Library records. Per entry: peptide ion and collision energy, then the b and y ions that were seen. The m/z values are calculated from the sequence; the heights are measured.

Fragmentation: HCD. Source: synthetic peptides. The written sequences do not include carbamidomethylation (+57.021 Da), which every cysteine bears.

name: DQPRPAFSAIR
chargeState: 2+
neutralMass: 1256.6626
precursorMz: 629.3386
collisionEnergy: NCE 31
M/Z I annotation
175.119 160 y1
244.093 40 b2
507.796 120 y9²⁺
571.825 999 y10²⁺
761.430 160 y7
970.474 80 b9
1083.558 80 b10

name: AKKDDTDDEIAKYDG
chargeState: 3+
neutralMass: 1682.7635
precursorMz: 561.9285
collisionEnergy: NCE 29
M/Z I annotation
191.066 110 y2
200.139 290 b2
279.648 30 b5²⁺
328.234 20 b3
330.172 30 b6²⁺
333.676 100 y6²⁺
354.130 140 y3
387.685 250 b7²⁺
443.261 30 b4
445.199 420 b8²⁺
482.225 260 y4
509.720 390 b9²⁺
553.262 999 y5
558.288 80 b5
566.262 110 b10²⁺
601.780 30 b11²⁺
659.336 60 b6
665.828 30 b12²⁺
666.346 370 y6
742.823 70 y13²⁺
747.360 40 b13²⁺
774.363 100 b7
795.388 90 y7
804.873 40 b14²⁺
806.870 10 y14²⁺
889.390 90 b8
910.415 70 y8
1018.432 270 b9
1025.442 20 y9
1131.516 30 b10
1202.554 30 b11

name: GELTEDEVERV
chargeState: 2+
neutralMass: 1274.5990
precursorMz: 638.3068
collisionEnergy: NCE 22
M/Z I annotation
118.086 130 y1
187.071 350 b2
274.187 230 y2
300.155 470 b3
401.203 360 b4
403.230 330 y3
488.733 120 y8²⁺
502.298 190 y4
530.246 260 b5
545.275 839 y9²⁺
579.767 549 b10²⁺
631.341 180 y5
746.368 619 y6
875.411 789 y7
976.458 999 y8
1089.542 340 y9

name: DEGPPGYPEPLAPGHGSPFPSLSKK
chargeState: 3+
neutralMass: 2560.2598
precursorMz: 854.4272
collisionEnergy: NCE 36
M/Z I annotation
147.113 180 y1
245.077 549 b2
275.208 240 y2
302.098 450 b3
362.240 400 y3
399.151 320 b4
475.324 110 y4
496.204 80 b5
553.225 140 b6
562.356 60 y5
592.825 260 y11²⁺
621.336 90 y12²⁺
659.409 639 y6
669.862 839 y13²⁺
705.380 240 y14²⁺
716.289 270 b7
806.477 70 y7
810.449 999 y16²⁺
903.530 470 y8
923.497 729 y18²⁺
990.562 160 y9
1005.028 70 y19²⁺
1033.539 120 y20²⁺
1047.583 420 y10
1082.065 350 y21²⁺
1130.592 60 y22²⁺
1184.642 100 y11
1241.664 90 y12
1338.716 490 y13
1409.754 80 y14

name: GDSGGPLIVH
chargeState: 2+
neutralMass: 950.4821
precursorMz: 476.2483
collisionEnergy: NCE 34
M/Z I annotation
156.077 839 y1
173.056 440 b2
255.145 849 y2
260.088 130 b3
289.687 999 y5²⁺
317.109 50 b4
318.197 310 y6²⁺
346.708 20 y7²⁺
368.229 380 y3
374.131 80 b5
390.224 80 y8²⁺
481.313 250 y4
578.366 759 y5
584.267 20 b7
635.388 559 y6
692.409 529 y7
779.441 360 y8

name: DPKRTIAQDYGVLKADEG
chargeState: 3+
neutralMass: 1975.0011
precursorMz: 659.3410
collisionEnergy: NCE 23
M/Z I annotation
455.759 999 b8²⁺
513.272 749 b9²⁺
519.241 250 y5
594.804 749 b10²⁺
632.325 749 y6
672.849 500 b12²⁺
729.391 250 b13²⁺
788.415 999 y8
951.478 500 y9

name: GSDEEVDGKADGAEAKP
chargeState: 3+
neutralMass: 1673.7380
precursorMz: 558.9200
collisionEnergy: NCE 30
M/Z I annotation
145.061 410 b2
260.088 310 b3
286.656 10 y6²⁺
315.203 170 y3
389.130 220 b4
443.735 60 y9²⁺
472.246 559 y10²⁺
515.282 30 y5
518.173 130 b5
529.759 989 y11²⁺
572.304 210 y6
579.293 999 y12²⁺
617.241 50 b6
643.815 759 y13²⁺
687.331 140 y7
708.336 360 y14²⁺
732.268 10 b7
758.368 250 y8
765.850 440 y15²⁺
886.463 20 y9
943.484 60 y10
1058.511 70 y11
1157.580 10 y12

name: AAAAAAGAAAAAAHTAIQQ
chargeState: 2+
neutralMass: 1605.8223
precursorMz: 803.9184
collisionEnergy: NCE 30
M/Z I annotation
143.081 170 b2
147.076 480 y1
214.119 649 b3
275.135 270 y2
285.156 879 b4
356.193 999 b5
388.219 60 y3
427.230 420 b6
484.251 719 b7
555.289 579 b8
560.304 50 y5
626.326 410 b9
697.363 470 y6
768.400 250 y7
839.437 340 y8
910.474 360 y9
981.511 509 y10
1047.533 60 b14
1052.548 529 y11
1123.585 210 y12
1148.581 100 b15
1180.607 689 y13
1219.618 180 b16
1251.644 509 y14
1322.681 190 y15
1332.702 430 b17
1460.760 70 b18

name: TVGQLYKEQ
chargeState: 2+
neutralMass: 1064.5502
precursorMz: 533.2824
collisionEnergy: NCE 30
M/Z I annotation
147.076 170 y1
201.123 639 b2
258.145 80 b3
276.119 60 y2
340.684 20 y5²⁺
386.203 90 b4
404.214 350 y3
404.714 10 y6²⁺
433.224 20 y7²⁺
482.759 20 y8²⁺
499.287 40 b5
567.277 460 y4
662.351 30 b6
680.361 390 y5
808.420 40 y6
865.441 999 y7
919.488 40 b8
964.510 20 y8

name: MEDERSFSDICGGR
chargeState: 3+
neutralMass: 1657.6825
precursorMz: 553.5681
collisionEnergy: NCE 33
M/Z I annotation
175.119 50 y1
225.100 50 y4²⁺
232.140 20 y2
261.090 130 b2
281.642 20 y5²⁺
289.162 170 y3
376.117 20 b3
449.193 490 y4
549.214 40 b9²⁺
562.277 270 y5
577.772 90 y10²⁺
642.294 679 y11²⁺
661.261 20 b5
677.304 100 y6
699.807 829 y12²⁺
748.293 30 b6
764.336 999 y7
895.361 30 b7
911.404 30 y8
982.393 10 b8
998.436 40 y9
1097.420 220 b9
1210.505 20 b10

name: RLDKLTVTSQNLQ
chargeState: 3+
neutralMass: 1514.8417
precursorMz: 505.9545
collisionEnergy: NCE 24
M/Z I annotation
147.076 80 y1
385.219 10 b3
413.761 40 b7²⁺
464.285 40 b8²⁺
507.801 60 b9²⁺
571.830 250 b10²⁺
628.852 999 b11²⁺
685.394 270 b12²⁺

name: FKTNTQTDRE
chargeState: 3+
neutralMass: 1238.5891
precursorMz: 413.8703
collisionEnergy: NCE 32
M/Z I annotation
148.060 120 y1
276.171 150 b2
296.658 40 b5²⁺
304.162 320 y2
377.218 60 b3
419.188 330 y3
491.261 70 b4
520.236 999 y4
648.295 170 y5
749.342 40 y6

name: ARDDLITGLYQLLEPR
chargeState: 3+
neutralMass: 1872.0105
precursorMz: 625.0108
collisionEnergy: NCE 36
M/Z I annotation
175.119 130 y1
272.172 999 y2
393.211 10 b7²⁺
401.214 210 y3
421.722 40 b8²⁺
458.199 200 b4
478.264 20 b9²⁺
514.298 480 y4
571.283 310 b5
627.382 500 y5
680.367 20 b12²⁺
684.367 190 b6
755.441 400 y6
785.415 60 b7
842.437 629 b8
918.504 330 y7
955.521 450 b9
1031.588 30 y8
1088.610 60 y9
1118.584 90 b10
1189.658 40 y10
1246.643 90 b11